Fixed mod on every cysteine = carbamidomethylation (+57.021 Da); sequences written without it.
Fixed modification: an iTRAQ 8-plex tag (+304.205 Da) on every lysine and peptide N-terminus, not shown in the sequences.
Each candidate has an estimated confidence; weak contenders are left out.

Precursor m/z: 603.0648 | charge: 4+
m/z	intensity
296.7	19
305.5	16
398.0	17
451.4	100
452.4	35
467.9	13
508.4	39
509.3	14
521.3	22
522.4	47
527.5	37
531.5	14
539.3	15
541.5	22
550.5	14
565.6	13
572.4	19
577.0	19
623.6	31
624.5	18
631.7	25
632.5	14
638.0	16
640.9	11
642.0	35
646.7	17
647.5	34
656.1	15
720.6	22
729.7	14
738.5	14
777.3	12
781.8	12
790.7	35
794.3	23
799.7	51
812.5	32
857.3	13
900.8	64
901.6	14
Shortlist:
- M[+15.9949]SASDPNSSIFLTDTAK [firm, 99%]
Modified residues: oxidation on M1 | Chemical formula: C89[13C]14H169N25[15N]2O36S | Calculated monoisotopic mass: 2408.2355 Da | Error: -2.2 ppm | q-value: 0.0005 | Order not fixed by the main ion series: M1-S2, P6-I10, L12-T13
What each peak is:
- 451.4: y1
- 521.3: b2-H2O
- 522.4: y2
- 539.3: b2
- 550.5: y7 2+
- 623.6: y3
- 656.1: b10 2+
- 720.6: b11-H2O 2+ or y4-H2O
- 729.7: b11 2+
- 738.5: y4
- 799.7: y12 2+
- 812.5: b5
- 857.3: y13 2+
- 900.8: y14 2+

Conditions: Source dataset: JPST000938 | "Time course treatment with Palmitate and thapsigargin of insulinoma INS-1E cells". The biological material was derived from Rattus rattus. Peptides were generated by digestion with trypsin. Instrument = LTQ Orbitrap Velos; fragmentation = CID. Fragment tolerance: 0.5 m/z.